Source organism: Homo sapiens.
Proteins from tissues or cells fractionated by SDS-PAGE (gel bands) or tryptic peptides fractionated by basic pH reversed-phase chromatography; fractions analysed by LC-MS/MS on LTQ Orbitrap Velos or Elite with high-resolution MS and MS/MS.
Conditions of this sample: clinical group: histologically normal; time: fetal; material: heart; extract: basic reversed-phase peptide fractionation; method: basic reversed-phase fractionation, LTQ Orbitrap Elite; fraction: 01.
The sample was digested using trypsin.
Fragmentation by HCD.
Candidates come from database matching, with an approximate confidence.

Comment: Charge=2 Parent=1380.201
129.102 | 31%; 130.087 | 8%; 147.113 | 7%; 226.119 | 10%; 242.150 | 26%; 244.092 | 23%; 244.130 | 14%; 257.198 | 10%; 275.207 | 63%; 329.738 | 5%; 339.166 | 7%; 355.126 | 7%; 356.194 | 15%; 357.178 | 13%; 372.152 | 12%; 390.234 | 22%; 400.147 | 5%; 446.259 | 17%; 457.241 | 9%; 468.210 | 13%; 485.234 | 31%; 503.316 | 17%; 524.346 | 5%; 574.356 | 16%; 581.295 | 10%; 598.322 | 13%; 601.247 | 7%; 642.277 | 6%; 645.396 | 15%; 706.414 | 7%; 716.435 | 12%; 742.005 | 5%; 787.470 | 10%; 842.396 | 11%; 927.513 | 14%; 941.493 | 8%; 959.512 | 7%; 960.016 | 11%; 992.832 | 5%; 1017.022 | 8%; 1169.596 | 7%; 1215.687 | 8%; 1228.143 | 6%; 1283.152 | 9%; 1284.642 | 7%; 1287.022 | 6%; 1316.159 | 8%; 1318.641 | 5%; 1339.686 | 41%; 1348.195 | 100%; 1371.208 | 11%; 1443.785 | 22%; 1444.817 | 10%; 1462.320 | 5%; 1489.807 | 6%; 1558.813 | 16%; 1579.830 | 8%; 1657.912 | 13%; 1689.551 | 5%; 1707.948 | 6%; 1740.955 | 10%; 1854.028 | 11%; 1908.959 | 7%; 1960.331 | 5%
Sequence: LQNEIEDLM[Oxidation]VDVERSNAAAAALDKK (99%)
Explained intensity: 71% | Bonds covered: 18 of 24 | Stretches of unproven order: L1-Q2, L8-M9, V12-E13, R14-A17
Fragment annotation: 129.102 (y1-H2O); 130.087 (y1-NH3); 147.113 (y1); 242.150 (b2); 244.092 (int. NE); 244.130 (int. DK); 257.198 (y2-H2O); 275.207 (y2); 339.166 (b3-NH3); 356.194 (b3); 357.178 (int. NEI); 372.152 (int. QNE); 390.234 (y3); 457.241 (a4); 468.210 (b4-NH3); 485.234 (b4); 503.316 (y4); 574.356 (y5); 581.295 (b5-NH3); 598.322 (b5); 645.396 (y6); 716.435 (y7); 787.470 (y8); 842.396 (b7); 927.513 (y18-CH4SO²⁺); 959.512 (y18²⁺); 960.016 (y18²⁺+i); 1017.022 (y19²⁺); 1215.687 (y12); 1348.195 (parent-CH4SO²⁺); 1371.208 (parent-H2O²⁺); 1443.785 (y14); 1558.813 (y15); 1657.912 (y16)